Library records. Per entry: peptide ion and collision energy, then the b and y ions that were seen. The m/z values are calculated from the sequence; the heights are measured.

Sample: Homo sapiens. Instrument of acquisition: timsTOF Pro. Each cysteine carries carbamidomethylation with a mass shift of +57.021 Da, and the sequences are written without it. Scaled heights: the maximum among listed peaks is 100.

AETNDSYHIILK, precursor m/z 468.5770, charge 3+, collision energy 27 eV
    260.197: 16 (y2)
    302.135: 33 (b3)
    373.281: 100 (y3)
    437.263: 41 (y7++)
    486.365: 29 (y4)
    494.777: 66 (y8++)
    516.225: 48 (b9++)
    531.205: 15 (b5)
    551.798: 56 (y9++)
    602.322: 49 (y10++)
    618.237: 44 (b6)
    623.424: 39 (y5)
    786.487: 16 (y6)
    873.519: 42 (y7)
    988.546: 55 (y8)
    1102.589: 23 (y9)

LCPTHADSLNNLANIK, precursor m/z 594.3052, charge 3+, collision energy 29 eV
    260.197: 42 (y2)
    274.122: 57 (b2)
    374.240: 69 (y3)
    445.277: 98 (y4)
    498.234: 69 (b9++)
    558.361: 100 (y5)
    609.281: 43 (b5)
    612.277: 59 (b11++)
    655.347: 52 (y12++)
    668.819: 27 (b12++)
    672.404: 35 (y6)
    680.318: 39 (b6)
    704.338: 21 (b13++)
    705.870: 69 (y13++)
    754.397: 87 (y14++)
    786.447: 69 (y7)
    795.345: 29 (b7)
    834.412: 60 (y15++)
    882.377: 81 (b8)
    899.531: 33 (y8)
    995.461: 9 (b9)
    1101.590: 9 (y10)
    1109.504: 11 (b10)
    1172.627: 59 (y11)
    1223.547: 47 (b11)
    1309.686: 9 (y12)

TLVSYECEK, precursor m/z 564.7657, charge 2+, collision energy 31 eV
    215.139: 51 (b2)
    276.155: 30 (y2)
    314.207: 29 (b3)
    401.239: 26 (b4)
    436.186: 100 (y3)
    564.303: 24 (b5)
    565.229: 39 (y4)
    728.292: 61 (y5)
    815.324: 82 (y6)
    914.392: 88 (y7)
    1027.476: 23 (y8)

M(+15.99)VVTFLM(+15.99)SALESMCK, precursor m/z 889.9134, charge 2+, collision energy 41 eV
    247.111: 100 (b2)
    307.143: 47 (y2)
    346.180: 87 (b3)
    438.184: 91 (y3)
    447.227: 53 (b4)
    525.216: 89 (y4)
    594.296: 24 (b5)
    654.259: 47 (y5)
    707.380: 33 (b6)
    767.343: 32 (y6)
    838.380: 53 (y7)
    854.415: 29 (b7)
    925.412: 73 (y8)
    1072.447: 74 (y9)
    1125.568: 48 (b10)
    1185.531: 51 (y10)
    1332.600: 75 (y11)
    1632.714: 25 (b14)

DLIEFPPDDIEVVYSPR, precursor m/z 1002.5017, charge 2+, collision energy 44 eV
    229.118: 64 (b2)
    342.202: 43 (b3)
    471.245: 100 (b4)
    522.267: 61 (y4)
    618.313: 21 (b5)
    621.336: 82 (y5)
    715.366: 9 (b6)
    849.446: 32 (y7)
    962.531: 25 (y8)
    1077.557: 19 (y9)
    1289.637: 26 (y11)
    1386.690: 45 (y12)
    1533.758: 12 (y13)

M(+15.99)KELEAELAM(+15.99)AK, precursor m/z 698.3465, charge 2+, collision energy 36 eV
    276.138: 100 (b2)
    365.185: 47 (y3)
    405.180: 60 (b3)
    436.222: 85 (y4)
    518.264: 45 (b4)
    549.307: 39 (y5)
    647.307: 42 (b5)
    678.349: 85 (y6)
    749.386: 36 (y7)
    847.387: 57 (b7)
    878.429: 21 (y8)
    991.513: 52 (y9)
    1120.555: 19 (y10)

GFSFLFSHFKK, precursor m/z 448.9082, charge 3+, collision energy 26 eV
    275.208: 83 (y2)
    280.171: 40 (y4++)
    292.129: 31 (b3)
    323.687: 43 (y5++)
    397.221: 62 (y6++)
    422.276: 67 (y3)
    453.763: 100 (y7++)
    527.298: 84 (y8++)
    559.335: 50 (y4)
    570.814: 81 (y9++)
    646.367: 51 (y5)
    793.436: 33 (y6)
    906.520: 68 (y7)
    1053.588: 20 (y8)

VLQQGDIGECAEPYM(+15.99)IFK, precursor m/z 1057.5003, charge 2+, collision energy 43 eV
    213.160: 43 (b2)
    294.181: 57 (y2)
    341.218: 40 (b3)
    407.265: 19 (y3)
    469.277: 60 (b4)
    526.298: 58 (b5)
    554.301: 22 (y4)
    641.325: 99 (b6)
    717.364: 45 (y5)
    754.409: 82 (b7)
    811.431: 34 (b8)
    814.417: 100 (y6)
    940.473: 40 (b9)
    943.459: 29 (y7)
    1014.496: 37 (y8)
    1100.504: 34 (b10)
    1171.541: 16 (b11)
    1174.527: 43 (y9)
    1300.584: 29 (b12)
    1360.591: 42 (y11)
    1473.675: 32 (y12)
    1560.700: 6 (b14)
    1645.724: 13 (y14)

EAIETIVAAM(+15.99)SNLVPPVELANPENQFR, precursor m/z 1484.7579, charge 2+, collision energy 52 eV
    322.187: 46 (y2)
    450.246: 12 (y3)
    544.261: 28 (b5)
    564.289: 49 (y4)
    657.345: 68 (b6)
    756.414: 63 (b7)
    790.384: 79 (y6)
    827.451: 50 (b8)
    898.488: 23 (b9)
    904.427: 85 (y7)
    975.464: 39 (y8)
    1045.523: 58 (b10)
    1088.548: 42 (y9)
    1132.555: 82 (b11)
    1217.591: 35 (y10)
    1246.598: 28 (b12)
    1359.682: 49 (b13)
    1413.712: 50 (y12)
    1458.751: 74 (b14)
    1510.765: 100 (y13)
    1555.804: 27 (b15)
    1609.833: 28 (y14)